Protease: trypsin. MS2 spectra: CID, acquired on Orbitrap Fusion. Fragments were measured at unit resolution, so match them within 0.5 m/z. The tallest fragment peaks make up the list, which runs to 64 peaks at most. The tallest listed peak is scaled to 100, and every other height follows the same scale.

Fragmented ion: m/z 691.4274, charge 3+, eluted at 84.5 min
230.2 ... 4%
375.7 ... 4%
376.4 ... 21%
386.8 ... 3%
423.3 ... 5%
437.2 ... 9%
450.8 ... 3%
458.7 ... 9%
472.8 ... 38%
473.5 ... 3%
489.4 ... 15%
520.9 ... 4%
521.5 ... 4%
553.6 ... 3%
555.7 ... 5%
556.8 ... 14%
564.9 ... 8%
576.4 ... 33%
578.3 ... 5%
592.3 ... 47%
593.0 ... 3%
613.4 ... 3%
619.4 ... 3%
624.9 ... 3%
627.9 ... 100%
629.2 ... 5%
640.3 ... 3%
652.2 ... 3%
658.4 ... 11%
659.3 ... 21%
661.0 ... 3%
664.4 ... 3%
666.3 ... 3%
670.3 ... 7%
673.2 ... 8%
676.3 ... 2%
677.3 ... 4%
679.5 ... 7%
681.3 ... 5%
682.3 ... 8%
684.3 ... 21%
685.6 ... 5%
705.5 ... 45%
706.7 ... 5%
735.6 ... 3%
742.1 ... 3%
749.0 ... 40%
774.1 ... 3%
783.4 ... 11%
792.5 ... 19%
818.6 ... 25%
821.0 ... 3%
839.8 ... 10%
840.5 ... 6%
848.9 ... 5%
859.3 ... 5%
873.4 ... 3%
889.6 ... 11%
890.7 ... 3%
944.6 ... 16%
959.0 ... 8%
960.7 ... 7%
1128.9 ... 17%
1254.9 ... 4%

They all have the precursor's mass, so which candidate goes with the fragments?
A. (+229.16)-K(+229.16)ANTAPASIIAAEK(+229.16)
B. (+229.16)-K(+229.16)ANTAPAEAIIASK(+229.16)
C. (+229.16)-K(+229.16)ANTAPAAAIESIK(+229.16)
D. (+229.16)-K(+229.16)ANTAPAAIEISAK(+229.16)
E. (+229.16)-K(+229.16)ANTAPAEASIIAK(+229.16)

Selected: C, (+229.16)-K(+229.16)ANTAPAAAIESIK(+229.16). The number of matched b and y ions is 15 for A, 13 for B, 24 for C, 15 for D and 14 for E.

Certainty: confident
Identified fragments: 376.4 = y1, 386.8 = b3++, 437.2 = b4++, 472.8 = b5++, 489.4 = y2, 521.5 = b6++, 556.8 = b7++, 564.9 = y9++, 576.4 = y3, 592.3 = b8++, 627.9 = b9++, 658.4 = b2, 684.3 = b10++, 705.5 = y4, 749.0 = b11++, 783.4 = b12-H2O++, 792.5 = b12++, 818.6 = y5, 873.4 = b4, 889.6 = y6, 890.7 = y6 isotope, 944.6 = b5, 960.7 = y7, 1254.9 = b9